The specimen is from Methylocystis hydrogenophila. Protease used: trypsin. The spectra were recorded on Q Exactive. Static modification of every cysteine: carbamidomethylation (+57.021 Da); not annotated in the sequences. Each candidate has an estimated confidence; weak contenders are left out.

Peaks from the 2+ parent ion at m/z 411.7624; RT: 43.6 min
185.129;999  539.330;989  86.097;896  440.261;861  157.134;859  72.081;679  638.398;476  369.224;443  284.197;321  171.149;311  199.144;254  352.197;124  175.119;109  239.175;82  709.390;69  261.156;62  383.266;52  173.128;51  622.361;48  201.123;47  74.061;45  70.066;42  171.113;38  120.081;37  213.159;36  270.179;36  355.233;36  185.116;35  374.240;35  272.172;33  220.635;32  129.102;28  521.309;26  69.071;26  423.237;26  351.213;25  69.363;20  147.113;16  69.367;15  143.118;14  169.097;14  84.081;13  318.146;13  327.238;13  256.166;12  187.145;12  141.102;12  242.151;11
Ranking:
* ALVVAPPR | high, 99%
PTMs: none
Formula: C38H67N11O9
Theoretical neutral mass: 821.5123 Da
Intensity explained: 91%
Cleavages seen: 6 of 7
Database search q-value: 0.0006
Neutral mass: 821.510 Da
Residues whose order the peaks leave open: A1-L2
Matched peaks: imm(P) 70.066, imm(V) 72.081, imm(L/I) 86.097, int(AP-CO) 141.102, int(VA-CO) 143.118, a(2) 157.134, int(AP) 169.097, int(VA) 171.113, int(VV-CO) 171.149, y(1) 175.119, b(2) 185.129, int(VV) 199.144, int(LV) 213.159, y(4)++ 220.635, int(VVA) 270.179, y(2) 272.172, b(3) 284.197, y(3)-H2O 351.213, y(3)-NH3 352.197, y(3) 369.224, b(4) 383.266, y(4)-NH3 423.237, y(4) 440.261, y(5) 539.330, y(6) 638.398